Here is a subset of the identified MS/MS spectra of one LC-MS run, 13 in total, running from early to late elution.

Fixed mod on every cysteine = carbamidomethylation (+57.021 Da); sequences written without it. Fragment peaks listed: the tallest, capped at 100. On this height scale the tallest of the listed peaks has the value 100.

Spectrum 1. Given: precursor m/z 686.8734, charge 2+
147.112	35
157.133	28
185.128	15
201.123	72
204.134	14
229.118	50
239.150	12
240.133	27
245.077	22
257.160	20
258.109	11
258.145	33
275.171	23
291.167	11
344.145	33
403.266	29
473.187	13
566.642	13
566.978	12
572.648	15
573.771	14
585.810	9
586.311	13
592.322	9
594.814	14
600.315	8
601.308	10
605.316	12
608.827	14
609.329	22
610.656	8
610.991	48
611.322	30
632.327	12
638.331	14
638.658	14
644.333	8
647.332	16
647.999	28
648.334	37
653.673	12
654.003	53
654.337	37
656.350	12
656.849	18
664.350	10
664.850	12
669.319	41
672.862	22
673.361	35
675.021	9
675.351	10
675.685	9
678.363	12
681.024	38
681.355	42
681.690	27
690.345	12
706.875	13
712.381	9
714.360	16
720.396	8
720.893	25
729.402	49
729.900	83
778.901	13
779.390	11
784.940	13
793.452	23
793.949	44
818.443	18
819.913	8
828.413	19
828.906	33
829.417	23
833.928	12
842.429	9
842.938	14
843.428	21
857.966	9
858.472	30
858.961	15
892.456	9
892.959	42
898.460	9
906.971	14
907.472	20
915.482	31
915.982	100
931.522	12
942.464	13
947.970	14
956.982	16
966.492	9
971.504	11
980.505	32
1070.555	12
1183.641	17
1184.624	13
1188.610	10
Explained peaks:
147.112  y1
157.133  a2
185.128  b2
204.134  y2
291.167  y3
585.810  y11-H2O++
586.311  y11-NH3++
594.814  y11++
605.316  b12-NH3++
678.363  precursor-NH3++
690.345  y7
818.443  y8
931.522  y9
1188.610  y11
Proposed peptide: AIEQLKEQAASGK
Confidence: 90%
Formula: C58H101N17O21
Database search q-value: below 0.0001

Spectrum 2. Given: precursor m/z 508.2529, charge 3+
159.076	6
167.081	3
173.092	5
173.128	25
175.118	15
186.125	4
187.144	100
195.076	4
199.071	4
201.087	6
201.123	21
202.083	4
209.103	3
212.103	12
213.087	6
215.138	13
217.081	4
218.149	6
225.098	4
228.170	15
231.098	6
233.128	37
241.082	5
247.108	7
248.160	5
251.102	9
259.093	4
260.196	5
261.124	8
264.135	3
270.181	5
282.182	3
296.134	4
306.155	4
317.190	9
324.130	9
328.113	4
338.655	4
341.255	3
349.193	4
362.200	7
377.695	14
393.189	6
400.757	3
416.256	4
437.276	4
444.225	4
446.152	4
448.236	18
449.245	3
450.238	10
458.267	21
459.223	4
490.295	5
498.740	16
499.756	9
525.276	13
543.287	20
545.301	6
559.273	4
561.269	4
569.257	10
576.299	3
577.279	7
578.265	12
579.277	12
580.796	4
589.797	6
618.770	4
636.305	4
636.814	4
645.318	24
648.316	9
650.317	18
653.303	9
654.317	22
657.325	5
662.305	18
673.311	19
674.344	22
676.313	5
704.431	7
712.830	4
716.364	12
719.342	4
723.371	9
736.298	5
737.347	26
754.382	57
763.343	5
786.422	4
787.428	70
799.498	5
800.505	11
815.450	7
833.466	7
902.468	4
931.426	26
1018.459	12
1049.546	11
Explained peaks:
201.123  y2-NH3
218.149  y2
228.170  b2
349.193  y3
450.238  y4
561.269  y5-H2O
579.277  y5
645.318  a6
650.317  y6
653.303  b12++
673.311  b6
719.342  y7-H2O
737.347  y7
Proposed peptide: VKNSEDLSAETMAK
Confidence: 90%
Formula: C62H107N17O25S
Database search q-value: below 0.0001

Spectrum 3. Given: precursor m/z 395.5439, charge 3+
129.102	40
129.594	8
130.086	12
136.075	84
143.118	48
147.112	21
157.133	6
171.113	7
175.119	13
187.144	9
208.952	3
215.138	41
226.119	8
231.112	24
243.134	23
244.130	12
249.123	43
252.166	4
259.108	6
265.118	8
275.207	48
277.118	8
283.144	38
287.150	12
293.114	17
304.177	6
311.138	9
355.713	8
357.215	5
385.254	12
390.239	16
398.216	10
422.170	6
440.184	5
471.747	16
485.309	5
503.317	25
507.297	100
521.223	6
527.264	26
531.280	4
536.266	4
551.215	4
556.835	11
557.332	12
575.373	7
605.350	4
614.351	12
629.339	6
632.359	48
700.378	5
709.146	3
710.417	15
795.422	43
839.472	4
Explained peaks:
129.102  y1-H2O
129.594  y2-NH3++
130.086  y1-NH3
136.075  imm(Y)
147.112  y1
215.138  a2
243.134  b2
244.130  internal DK
249.123  internal EF-CO
252.166  y4++
259.108  internal EF-H2O
265.118  internal YE-CO
275.207  y2
277.118  internal EF
283.144  internal FY-CO
293.114  internal YE
311.138  internal FY
357.215  internal LDK
390.239  y3
398.216  y6++
422.170  internal EFY-H2O
440.184  internal EFY
471.747  y7++
485.309  y4-H2O
503.317  y4
521.223  internal YELD
527.264  y8-H2O++
536.266  y8++
614.351  y5-H2O
632.359  y5
795.422  y6
Proposed peptide: IEFYELDKK
Confidence: 99%
Formula: C56H85N11O17
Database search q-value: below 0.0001

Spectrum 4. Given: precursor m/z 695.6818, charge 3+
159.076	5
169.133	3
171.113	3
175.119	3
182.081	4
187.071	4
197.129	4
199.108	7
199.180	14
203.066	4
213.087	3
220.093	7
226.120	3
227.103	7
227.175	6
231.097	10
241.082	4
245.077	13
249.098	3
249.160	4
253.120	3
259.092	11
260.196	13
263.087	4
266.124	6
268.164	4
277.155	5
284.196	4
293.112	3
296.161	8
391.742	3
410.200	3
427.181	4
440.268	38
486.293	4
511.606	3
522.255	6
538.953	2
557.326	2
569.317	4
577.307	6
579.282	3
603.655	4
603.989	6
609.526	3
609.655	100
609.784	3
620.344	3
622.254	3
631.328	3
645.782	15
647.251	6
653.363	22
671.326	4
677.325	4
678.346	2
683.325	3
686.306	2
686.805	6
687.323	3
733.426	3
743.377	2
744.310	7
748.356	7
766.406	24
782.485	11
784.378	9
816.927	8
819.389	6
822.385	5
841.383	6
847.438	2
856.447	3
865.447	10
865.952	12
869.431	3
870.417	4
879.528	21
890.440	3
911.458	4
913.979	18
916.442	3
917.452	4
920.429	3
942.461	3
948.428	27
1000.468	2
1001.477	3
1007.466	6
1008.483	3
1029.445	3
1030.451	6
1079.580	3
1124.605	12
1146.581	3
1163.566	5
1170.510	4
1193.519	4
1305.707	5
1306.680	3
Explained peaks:
231.097  a2
241.082  b2-H2O
259.092  b2
260.196  y2
296.161  internal PPT
391.742  y7++
427.181  internal EPEA
440.268  y8++
486.293  y4
522.255  internal PPTPE
557.326  y5
577.307  y16+++
609.655  y17+++
620.344  internal PPKAPE
653.363  y12++
766.406  y14++
782.485  y7
816.927  y15++
856.447  y16-H2O++
865.447  y16++
865.952  y16++ iso1
879.528  y8
913.979  y17++
1305.707  y12
Proposed peptide: EEPPTPEPEAEPPKAPELK
Confidence: 99%
Formula: C93H145N21O33
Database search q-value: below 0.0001

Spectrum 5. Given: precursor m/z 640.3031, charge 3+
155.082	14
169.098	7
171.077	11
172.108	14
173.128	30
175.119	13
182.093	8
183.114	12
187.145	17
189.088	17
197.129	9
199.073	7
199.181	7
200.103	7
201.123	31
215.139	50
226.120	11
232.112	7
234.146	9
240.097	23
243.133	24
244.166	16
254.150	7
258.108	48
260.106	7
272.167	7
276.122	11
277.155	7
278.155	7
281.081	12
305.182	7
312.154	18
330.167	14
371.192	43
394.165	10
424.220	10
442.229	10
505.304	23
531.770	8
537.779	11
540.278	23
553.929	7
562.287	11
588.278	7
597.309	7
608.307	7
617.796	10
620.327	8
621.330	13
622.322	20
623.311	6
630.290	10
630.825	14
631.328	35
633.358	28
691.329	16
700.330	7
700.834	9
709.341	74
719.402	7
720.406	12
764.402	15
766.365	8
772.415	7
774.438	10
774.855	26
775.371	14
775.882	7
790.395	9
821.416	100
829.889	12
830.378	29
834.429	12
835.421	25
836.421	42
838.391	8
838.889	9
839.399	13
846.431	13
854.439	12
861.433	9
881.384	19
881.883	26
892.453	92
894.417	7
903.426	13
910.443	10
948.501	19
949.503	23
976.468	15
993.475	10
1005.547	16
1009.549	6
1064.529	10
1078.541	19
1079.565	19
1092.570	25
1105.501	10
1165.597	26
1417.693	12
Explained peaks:
215.139  a2
243.133  b2
278.155  y2
371.192  b3
442.229  internal PSKE
562.287  y4
691.329  y5
700.330  y12-H2O++
700.834  y12-NH3++
709.341  y12++
766.365  y13-NH3++
774.855  y13++
790.395  y6
829.889  y14-H2O++
830.378  y14-NH3++
838.889  y14++
861.433  y7
894.417  y15-H2O++
903.426  y15++
976.468  y8
1105.501  y9
1417.693  y12
Proposed peptide: LEQMPSKEDAVEHFMK
Confidence: 99%
Formula: C83H131N21O27S2
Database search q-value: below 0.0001
Probable co-eluting peptide: STSLAGMSQLASK, 2+, precursor 640.83. Ions: b2 189.088, y2 234.146, b3 276.122, y3 305.182, y6 633.358, y7 764.402, y10 1005.547, y11 1092.570

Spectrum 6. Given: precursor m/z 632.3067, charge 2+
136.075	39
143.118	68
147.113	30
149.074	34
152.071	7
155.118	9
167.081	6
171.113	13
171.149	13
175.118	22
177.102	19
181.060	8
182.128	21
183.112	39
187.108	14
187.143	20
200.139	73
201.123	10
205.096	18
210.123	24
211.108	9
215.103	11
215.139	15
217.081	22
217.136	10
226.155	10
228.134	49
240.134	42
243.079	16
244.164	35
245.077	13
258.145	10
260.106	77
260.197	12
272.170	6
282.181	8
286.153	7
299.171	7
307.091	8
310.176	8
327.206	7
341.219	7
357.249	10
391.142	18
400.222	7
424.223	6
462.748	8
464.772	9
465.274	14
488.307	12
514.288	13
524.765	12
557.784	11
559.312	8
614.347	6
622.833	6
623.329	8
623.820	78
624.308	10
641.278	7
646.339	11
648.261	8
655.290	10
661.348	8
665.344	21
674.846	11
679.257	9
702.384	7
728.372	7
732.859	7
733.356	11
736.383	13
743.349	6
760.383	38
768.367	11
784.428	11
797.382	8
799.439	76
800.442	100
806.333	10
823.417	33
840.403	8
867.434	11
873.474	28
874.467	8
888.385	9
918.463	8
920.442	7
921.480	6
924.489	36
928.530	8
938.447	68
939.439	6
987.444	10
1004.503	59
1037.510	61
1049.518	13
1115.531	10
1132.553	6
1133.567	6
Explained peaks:
147.113  y1
226.155  y2-H2O
243.079  b2-NH3
244.164  y2
260.106  b2
357.249  y3
391.142  b3
557.784  y10-H2O++
559.312  y5
646.339  y6
743.349  y7-NH3
760.383  y7
873.474  y8
1004.503  y9
1115.531  y10-NH3
1132.553  y10
Proposed peptide: MQMINSSDLPK
Confidence: 99%
Formula: C52H90N14O18S2
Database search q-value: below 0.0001

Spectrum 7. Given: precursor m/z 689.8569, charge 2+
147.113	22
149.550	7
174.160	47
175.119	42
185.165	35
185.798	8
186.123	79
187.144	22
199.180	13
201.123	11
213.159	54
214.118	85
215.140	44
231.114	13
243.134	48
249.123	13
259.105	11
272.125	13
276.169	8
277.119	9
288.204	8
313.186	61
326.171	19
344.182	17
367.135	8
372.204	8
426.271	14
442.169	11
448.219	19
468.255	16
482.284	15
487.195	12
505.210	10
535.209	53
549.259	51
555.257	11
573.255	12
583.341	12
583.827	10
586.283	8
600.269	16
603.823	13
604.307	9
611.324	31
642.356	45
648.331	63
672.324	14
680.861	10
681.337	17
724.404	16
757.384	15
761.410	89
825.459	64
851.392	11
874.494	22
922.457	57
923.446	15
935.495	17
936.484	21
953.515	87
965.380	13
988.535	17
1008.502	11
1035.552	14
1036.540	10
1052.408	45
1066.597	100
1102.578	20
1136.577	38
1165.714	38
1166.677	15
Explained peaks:
175.119  y1
249.123  a2
259.105  b2-H2O
277.119  b2
372.204  y7-H2O++
448.219  y4
487.195  b4-H2O
505.210  b4
549.259  y5
600.269  b5-H2O
648.331  y6
681.337  precursor-NH3++
761.410  y7
874.494  y8
988.535  y9
1102.578  y10
Proposed peptide: EFNNLLVTGTDR
Confidence: 90%
Formula: C59H95N17O21
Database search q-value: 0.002
Probable co-eluting peptide: NVVLQTLEGHLR, 2+, precursor 689.89. Ions: b2 214.118, y2 288.204, b3 313.186, b4 426.271, y4 482.284, y5 611.324, y6 724.404, y7 825.459, y8 953.515, y9 1066.597

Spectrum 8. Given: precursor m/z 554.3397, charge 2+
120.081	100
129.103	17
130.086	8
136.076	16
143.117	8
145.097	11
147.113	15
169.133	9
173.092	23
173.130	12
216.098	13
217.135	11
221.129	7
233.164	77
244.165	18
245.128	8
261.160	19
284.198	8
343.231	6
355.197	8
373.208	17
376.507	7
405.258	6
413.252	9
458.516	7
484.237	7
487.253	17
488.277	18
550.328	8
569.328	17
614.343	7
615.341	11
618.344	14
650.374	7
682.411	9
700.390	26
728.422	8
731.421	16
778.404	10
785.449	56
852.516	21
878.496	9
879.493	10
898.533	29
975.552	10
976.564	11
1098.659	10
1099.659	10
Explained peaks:
129.103  y1-H2O
130.086  y1-NH3
147.113  y1
244.165  y2
343.231  y3
569.328  y5
682.411  y6
852.516  y8
Proposed peptide: AAIGLIPEVPK
Confidence: 90%
Formula: C52H90N12O14
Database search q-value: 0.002

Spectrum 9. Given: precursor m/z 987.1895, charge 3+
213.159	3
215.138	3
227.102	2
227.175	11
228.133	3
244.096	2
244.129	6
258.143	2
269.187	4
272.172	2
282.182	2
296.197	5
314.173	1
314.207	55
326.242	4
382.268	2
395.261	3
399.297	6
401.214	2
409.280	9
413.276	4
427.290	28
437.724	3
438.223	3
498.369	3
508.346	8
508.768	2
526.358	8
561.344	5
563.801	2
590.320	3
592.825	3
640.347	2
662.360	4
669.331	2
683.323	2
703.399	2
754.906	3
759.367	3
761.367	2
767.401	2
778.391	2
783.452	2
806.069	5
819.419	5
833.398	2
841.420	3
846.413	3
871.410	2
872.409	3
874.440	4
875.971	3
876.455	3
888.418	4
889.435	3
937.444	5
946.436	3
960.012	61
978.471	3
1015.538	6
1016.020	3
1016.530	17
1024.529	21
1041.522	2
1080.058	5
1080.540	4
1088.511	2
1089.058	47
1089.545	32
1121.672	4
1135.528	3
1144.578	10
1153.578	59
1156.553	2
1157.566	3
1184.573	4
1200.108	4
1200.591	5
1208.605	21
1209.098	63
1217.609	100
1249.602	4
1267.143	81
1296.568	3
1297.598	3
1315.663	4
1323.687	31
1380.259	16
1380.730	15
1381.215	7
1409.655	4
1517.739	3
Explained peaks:
213.159  internal VL
227.102  internal EP
227.175  internal LL
228.133  internal VQ
282.182  internal PAL
296.197  b3-H2O
314.173  internal ALE
314.207  b3
326.242  internal VLL
399.297  a4
401.214  y3
409.280  b4-H2O
427.290  b4
508.346  b5-H2O
526.358  b5
561.344  y9++
754.906  y12++
783.452  b7
819.419  y13++
875.971  y14++
960.012  y16++
1015.538  y17-H2O++
1016.020  y17-NH3++
1024.529  y17++
1080.058  y18-H2O++
1080.540  y18-NH3++
1089.058  y18++
1121.672  y9
1144.578  y19-H2O++
1153.578  y19++
1208.605  y20-H2O++
1209.098  y20-NH3++
1217.609  y20++
1267.143  y21++
1323.687  y22++
Proposed peptide: TVLLVQEEEPALEEEEPLLLQRPER
Confidence: 99%
Formula: C130H215N33O45
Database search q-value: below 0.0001

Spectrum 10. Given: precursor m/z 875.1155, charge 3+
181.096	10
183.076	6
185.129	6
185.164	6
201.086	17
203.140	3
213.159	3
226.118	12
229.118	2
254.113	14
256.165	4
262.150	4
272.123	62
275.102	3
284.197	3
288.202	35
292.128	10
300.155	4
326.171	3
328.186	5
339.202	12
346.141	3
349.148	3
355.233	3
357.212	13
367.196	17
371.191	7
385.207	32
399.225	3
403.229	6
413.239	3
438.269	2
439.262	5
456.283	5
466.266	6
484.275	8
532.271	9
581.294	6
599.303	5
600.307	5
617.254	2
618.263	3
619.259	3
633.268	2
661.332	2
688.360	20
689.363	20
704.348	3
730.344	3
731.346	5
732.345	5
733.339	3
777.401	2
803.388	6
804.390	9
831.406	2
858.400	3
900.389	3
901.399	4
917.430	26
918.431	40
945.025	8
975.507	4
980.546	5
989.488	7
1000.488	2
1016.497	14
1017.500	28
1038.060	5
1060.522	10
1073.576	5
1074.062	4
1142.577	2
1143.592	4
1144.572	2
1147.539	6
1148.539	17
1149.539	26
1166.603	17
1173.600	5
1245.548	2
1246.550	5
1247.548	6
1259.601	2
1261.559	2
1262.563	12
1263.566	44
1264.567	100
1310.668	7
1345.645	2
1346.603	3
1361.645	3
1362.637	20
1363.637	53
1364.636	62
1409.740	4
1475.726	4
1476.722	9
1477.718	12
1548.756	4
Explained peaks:
262.150  y2
275.102  b2-NH3
292.128  b2
349.148  b3
777.401  y7
945.025  y18++
980.546  y19++
989.488  y9
1038.060  y20++
1060.522  y10
1166.603  y23++
1173.600  y11
1310.668  y12
1409.740  y13
Proposed peptide: YQGEADAPVALVVHIAPDSVLTDSR
Confidence: 90%
Formula: C115H183N31O39
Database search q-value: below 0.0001
From protein: Zinc phosphodiesterase ELAC protein 2 (Elac2, A0A9J7GFK2)

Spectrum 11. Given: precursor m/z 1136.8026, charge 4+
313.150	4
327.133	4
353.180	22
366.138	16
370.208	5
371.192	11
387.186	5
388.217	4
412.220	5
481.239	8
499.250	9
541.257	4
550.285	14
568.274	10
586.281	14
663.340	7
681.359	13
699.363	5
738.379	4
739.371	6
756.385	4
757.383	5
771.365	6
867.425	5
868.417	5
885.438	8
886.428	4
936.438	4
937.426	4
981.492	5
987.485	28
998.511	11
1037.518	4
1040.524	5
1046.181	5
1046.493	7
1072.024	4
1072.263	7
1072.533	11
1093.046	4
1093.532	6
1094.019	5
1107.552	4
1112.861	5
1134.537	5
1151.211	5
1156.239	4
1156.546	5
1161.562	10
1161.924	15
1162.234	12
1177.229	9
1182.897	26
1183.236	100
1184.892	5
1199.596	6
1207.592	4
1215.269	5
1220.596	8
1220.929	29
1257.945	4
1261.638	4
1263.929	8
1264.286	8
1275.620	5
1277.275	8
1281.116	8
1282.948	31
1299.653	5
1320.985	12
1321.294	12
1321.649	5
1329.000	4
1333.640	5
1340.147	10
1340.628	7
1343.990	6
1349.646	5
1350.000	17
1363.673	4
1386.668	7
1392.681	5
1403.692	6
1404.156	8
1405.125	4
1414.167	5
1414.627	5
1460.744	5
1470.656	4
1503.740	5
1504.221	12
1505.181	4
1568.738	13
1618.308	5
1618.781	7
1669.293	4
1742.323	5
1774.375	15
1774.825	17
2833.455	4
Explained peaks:
313.150  internal PNT
353.180  b3-H2O
370.208  internal LQQ
371.192  b3
387.186  internal SLGE
412.220  internal PNTV
481.239  b4-H2O
499.250  b4
568.274  b5-H2O
586.281  b5
681.359  b6-H2O
699.363  b6
738.379  b7-H2O
739.371  b7-NH3
756.385  b7
771.365  y13++
867.425  b8-H2O
868.417  b8-NH3
885.438  b8
936.438  y16++
981.492  b9-NH3
987.485  y8
998.511  b9
1134.537  y9
1161.562  y20++
1182.897  y31+++
1183.236  y31+++ iso1
1220.596  y32+++
1220.929  y32+++ iso1
1333.640  y11
1386.668  y12-H2O
1392.681  b13-NH3
1403.692  y24++
1503.740  y26++
Proposed peptide: ELQQSLGELPNTVESLQEQVHSLLSQDHAQAM(+15.99)PPQDFLDR
Confidence: 90%
Formula: C194H307N55O69S
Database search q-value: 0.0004

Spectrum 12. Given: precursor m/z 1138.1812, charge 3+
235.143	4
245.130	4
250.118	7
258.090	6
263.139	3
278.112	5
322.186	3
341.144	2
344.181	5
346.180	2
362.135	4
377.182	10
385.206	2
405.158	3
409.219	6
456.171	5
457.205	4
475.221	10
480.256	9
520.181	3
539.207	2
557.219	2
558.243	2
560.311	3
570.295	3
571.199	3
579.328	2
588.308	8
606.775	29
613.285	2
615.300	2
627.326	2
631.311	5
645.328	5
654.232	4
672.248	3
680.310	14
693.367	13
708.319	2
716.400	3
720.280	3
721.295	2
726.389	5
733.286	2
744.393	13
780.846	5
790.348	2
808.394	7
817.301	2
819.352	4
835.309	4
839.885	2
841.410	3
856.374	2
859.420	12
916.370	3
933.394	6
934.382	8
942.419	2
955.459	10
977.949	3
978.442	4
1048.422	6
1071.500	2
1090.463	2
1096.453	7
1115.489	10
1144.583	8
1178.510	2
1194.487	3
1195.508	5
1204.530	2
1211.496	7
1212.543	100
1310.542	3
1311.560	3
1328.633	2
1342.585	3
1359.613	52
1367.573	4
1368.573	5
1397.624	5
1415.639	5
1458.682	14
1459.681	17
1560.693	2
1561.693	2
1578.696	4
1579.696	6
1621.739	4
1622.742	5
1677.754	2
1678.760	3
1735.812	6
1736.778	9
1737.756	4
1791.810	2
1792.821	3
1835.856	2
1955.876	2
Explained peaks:
235.143  internal YV-CO
245.130  b2
250.118  internal NY-CO
258.090  internal PC
263.139  internal YV
278.112  internal NY
322.186  y2
341.144  internal PDQ
344.181  internal TEL
346.180  b3
362.135  internal MTE
377.182  internal YVN
385.206  internal LGVD
405.158  internal FPC
409.219  y3
456.171  internal DPDQ
475.221  b4
480.256  y4
520.181  internal PCFD
557.219  internal PDQDT
560.311  a5
570.295  b5-H2O
579.328  y5
588.308  b5
606.775  y10++
645.328  b6
680.310  y11++
693.367  y6
716.400  a7
720.280  internal PDQDTY
726.389  b7-H2O
744.393  b7
808.394  y7
841.410  b8-H2O
859.420  b8
955.459  y8
1071.500  b10
1115.489  y9
1195.508  y10-NH3
1212.543  y10
1342.585  y11-NH3
1359.613  y11
1397.624  b13-H2O
1415.639  b13
1458.682  y12
1459.681  y12 iso1
1560.693  b14-H2O
1561.693  b14-H2O iso1
1578.696  b14
1579.696  b14 iso1
1621.739  y13
1622.742  y13 iso1
1677.754  b15
1678.760  b15 iso1
1791.810  b16
1792.821  b16 iso1
Proposed peptide: IMTELGVDPDQDTYVNYVFPCFDNVASFR
Confidence: 99%
Formula: C153H222N36O49S2
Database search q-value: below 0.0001
From protein: Leucine-rich PPR motif-containing protein, mitochondrial (Lrpprc, G3GV47)

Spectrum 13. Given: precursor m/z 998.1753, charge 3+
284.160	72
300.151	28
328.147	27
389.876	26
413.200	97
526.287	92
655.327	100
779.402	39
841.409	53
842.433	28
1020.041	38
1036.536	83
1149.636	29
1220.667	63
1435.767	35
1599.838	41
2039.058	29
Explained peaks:
284.160  b3
413.200  b4
526.287  b5
655.327  b6
779.402  y6
841.409  b7
1020.041  y18++
1036.536  y9
1149.636  y10
1220.667  y11
1435.767  y13
2039.058  y18
Proposed peptide: (+42.01)-AAVELEWIPETLYNTAISAVVDNYIR
Confidence: 90%
Formula: C137H210N32O43
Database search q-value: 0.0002
From protein: Amyloid protein-binding protein 2 (Appbp2, A0A8C2MEF8)

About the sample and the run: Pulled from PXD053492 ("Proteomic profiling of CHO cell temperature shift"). This sample is of Cricetulus griseus origin. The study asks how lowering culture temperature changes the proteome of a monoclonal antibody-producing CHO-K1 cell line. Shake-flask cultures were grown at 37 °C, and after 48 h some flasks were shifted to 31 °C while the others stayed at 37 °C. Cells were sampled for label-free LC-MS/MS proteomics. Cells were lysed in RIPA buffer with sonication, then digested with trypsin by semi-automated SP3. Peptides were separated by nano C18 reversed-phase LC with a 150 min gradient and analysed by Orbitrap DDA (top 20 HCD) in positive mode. Conditions of this sample: strain: CHO-K1 (monoclonal antibody producing); material: cells; medium: SFM-II; treatment: 37 °C (no shift). enzyme=trypsin. The instrument was Orbitrap Eclipse, and the fragmentation method was HCD.